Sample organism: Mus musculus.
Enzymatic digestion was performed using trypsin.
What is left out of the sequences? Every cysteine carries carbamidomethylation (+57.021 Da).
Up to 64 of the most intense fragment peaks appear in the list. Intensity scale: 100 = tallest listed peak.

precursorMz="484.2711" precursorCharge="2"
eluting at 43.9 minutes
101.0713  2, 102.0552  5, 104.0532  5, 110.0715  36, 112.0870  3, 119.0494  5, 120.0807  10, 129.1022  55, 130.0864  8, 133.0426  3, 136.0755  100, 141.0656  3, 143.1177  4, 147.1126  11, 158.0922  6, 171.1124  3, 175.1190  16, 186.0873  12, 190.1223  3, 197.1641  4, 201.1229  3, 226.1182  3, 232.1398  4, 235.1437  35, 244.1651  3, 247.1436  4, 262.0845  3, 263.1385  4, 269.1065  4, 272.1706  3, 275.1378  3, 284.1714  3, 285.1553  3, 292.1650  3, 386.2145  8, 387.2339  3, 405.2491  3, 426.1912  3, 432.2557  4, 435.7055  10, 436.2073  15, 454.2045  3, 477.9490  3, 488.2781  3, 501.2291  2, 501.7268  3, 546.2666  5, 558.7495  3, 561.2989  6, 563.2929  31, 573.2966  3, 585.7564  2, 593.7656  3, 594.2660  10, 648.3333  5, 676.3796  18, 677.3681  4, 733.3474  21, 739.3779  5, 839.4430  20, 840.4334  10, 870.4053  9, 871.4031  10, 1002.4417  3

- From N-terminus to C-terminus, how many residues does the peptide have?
  Residues: 7.

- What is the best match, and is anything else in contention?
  {"KYLPQYR": "high, 98%"}

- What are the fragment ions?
  136.0755: Imm-Y, 563.2929: y4, 839.4430: y6, 676.3796: y5, 175.1190: y1, 158.0922: y1-NH3, 546.2666: y4-NH3, 405.2491: b3, 275.1378: b2-NH3, 112.0870: Imm-R-NH3, 292.1650: b2, 101.0713: Imm-Q
Likely also present: YVANMHGDETVGR, charge 3, m/z 483.56; its peaks: 232.1398: y2, 263.1385: b2, 432.2557: y4, 561.2989: y5, 733.3474: y7, 870.4053: y8